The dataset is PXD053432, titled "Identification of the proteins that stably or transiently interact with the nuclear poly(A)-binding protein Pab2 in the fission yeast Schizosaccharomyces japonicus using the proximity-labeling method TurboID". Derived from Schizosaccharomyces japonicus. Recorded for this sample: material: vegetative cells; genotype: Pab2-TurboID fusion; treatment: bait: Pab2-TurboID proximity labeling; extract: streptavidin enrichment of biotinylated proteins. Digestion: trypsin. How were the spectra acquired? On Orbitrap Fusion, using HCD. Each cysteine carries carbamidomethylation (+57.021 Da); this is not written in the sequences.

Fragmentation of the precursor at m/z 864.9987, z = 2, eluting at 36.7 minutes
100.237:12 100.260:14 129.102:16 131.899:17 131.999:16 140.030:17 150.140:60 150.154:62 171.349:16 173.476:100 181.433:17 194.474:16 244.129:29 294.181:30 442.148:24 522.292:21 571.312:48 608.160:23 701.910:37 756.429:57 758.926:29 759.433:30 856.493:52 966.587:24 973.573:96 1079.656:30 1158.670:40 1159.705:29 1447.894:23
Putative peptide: VIDKDGKPLLQVEFK, probability 90%
Modifications: none
Theoretical neutral mass: 1727.9822 Da
Share of listed intensity explained: 45%
Backbone bonds with an ion: 6 of 14
Protein match: Heat shock protein S (SJAG_01186, B6JZZ7)
Location: 92-106
Measured neutral mass: 1727.983 Da
Peaks accounted for: y2 +FK = 294.181, y4 +VE = 522.292, y8 = 973.573, y13++ = 758.926, b5 = 571.312, b7 +GK = 756.429, b10 +PLL = 1079.656, y1-H2O = 129.102, parent-NH3++ = 856.493, int DK = 244.129, y13++ isotope = 759.433